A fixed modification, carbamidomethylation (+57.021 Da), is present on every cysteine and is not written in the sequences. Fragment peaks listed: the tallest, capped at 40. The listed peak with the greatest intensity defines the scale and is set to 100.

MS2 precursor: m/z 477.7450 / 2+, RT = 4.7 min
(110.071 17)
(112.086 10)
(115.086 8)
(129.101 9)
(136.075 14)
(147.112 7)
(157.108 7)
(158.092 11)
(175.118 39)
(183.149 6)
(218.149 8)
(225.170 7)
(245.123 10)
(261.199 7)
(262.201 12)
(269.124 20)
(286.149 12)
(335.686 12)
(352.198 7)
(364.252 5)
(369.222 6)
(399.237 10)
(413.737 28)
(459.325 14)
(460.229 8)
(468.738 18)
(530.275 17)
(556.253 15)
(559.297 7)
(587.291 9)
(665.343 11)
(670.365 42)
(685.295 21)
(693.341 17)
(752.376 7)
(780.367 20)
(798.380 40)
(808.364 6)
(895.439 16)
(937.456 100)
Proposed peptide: RLEMYSR 99%
PTMs: none
Molecular formula: C40H67N13O12S
Calculated mass: 953.4753 Da
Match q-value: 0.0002
Order not fixed by the main ion series: none
Identified fragments: y1 = 175.118; y4 = 556.253; y5 = 685.295; y6 = 798.380; b3 = 399.237; b4 = 530.275; b5 = 693.341; b6 = 780.367; y1-H2O = 157.108; y1-NH3 = 158.092; y2-NH3 = 245.123; a5 = 665.343; a6 = 752.376; p-H2O++ = 468.738; R-NH3 immonium = 112.086; Y immonium = 136.075

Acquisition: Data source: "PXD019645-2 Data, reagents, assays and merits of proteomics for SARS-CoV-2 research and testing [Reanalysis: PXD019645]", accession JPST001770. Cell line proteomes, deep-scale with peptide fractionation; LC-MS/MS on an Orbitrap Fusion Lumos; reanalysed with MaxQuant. Digestion was done with trypsin. These spectra were measured on Orbitrap Fusion Lumos.